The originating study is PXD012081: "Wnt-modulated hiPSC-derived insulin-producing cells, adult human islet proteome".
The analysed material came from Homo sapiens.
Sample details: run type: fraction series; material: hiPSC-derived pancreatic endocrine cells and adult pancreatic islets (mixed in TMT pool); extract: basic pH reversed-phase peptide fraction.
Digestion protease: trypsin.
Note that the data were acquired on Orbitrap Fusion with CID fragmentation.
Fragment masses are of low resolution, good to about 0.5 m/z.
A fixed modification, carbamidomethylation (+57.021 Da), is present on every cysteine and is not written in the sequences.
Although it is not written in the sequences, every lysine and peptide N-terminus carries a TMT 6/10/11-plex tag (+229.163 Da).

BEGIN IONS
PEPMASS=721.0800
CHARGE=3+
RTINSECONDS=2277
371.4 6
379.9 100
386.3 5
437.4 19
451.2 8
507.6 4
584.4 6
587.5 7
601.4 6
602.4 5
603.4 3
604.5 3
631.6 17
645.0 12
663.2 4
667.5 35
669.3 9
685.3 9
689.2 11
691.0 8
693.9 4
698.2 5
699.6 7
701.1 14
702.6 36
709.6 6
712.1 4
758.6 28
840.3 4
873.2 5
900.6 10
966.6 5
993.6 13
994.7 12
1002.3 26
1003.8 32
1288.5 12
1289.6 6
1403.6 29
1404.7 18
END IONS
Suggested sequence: KIAELCDDPKER [almost certain, 99%]
Elemental formula: C85[13C]12H164N21[15N]3O28S; Precursor mass error: +0.0 ppm; Source protein: Vinculin (VCL, P18206); Order taken from the database: K1-A3, C6-D7, P9-E11
Explained peaks: 379.9 is y4²⁺ | 386.3 is b3²⁺ | 437.4 is y5²⁺ | 507.6 is b5²⁺ | 631.6 is y8²⁺ | 645.0 is b7²⁺ | 663.2 is b11³⁺ | 702.6 is b8²⁺ | 758.6 is y4 | 900.6 is b4 | 1288.5 is b7 | 1289.6 is b7+i | 1403.6 is b8 | 1404.7 is b8+i